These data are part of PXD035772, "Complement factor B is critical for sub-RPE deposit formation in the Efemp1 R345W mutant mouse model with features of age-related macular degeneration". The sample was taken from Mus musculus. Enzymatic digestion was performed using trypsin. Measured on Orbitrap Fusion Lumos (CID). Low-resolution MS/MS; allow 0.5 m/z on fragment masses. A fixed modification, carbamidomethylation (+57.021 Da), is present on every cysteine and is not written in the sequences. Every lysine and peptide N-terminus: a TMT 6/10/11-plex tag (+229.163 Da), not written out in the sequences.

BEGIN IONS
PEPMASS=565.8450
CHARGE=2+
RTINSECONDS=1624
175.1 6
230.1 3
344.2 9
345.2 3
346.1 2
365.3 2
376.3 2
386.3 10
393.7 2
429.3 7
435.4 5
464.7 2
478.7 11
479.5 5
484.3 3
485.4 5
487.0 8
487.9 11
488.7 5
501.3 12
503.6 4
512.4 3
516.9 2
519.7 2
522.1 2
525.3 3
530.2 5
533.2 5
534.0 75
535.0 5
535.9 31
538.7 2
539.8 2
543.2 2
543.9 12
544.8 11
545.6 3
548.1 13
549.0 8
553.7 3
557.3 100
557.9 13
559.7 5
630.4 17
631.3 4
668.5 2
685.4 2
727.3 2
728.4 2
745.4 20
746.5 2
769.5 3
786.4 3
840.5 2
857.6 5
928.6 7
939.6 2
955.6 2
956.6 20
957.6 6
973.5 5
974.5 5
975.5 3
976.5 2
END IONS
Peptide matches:
1) RDAITAVR, 99%
Modified residues: only the fixed ones; Molecular formula: C45[13C]4H88N15[15N]O14; Monoisotopic mass: 1129.6770 Da; Source protein: Collagen alpha-3(VI) chain (Col6a3, E9PWQ3); Residues: 505-512; Taxon: Mus musculus; Order not shown by the fragments: A3-I4
Identified fragments: y1 at 175.1, y6 at 630.4, y7 at 745.4, b1 at 386.3, b2 at 501.3, b4 at 685.4, b5 at 786.4, b6 at 857.6, b7 at 956.6, y7-H2O at 727.3, b2-NH3 at 484.3, b4-NH3 at 668.5, b5-NH3 at 769.5, b6-NH3 at 840.5, b7-NH3 at 939.6, a7 at 928.6, p-H2O^2 at 557.3, y6 13C at 631.3, y7 13C at 746.5, b7 13C at 957.6